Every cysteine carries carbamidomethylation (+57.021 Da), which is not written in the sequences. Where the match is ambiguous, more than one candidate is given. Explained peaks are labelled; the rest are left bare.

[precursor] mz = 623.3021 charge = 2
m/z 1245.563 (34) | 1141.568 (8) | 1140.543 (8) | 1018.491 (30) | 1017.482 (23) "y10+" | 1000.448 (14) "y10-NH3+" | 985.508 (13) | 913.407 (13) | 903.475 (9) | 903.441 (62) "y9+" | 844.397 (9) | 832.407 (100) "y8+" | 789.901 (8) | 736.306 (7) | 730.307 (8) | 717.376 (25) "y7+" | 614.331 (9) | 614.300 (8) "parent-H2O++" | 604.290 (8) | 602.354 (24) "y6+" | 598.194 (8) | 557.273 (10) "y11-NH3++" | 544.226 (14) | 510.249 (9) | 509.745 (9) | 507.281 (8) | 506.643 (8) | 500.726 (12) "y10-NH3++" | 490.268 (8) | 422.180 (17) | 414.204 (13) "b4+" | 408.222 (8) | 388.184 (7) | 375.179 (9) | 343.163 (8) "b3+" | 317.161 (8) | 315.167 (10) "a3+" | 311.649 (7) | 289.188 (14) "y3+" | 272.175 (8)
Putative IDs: {"DLNAN[+0.9840]DLEAAAK": "tentative", "DLNAN[+0.9840]DIEAAAK": "tentative"}
Measured neutral mass: 1244.590 Da

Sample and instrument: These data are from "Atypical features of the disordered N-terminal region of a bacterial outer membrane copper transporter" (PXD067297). Sample organism: Caulobacter vibrioides NA1000. Digestion was done with trypsin. Mass spectrometer used: timsTOF Pro.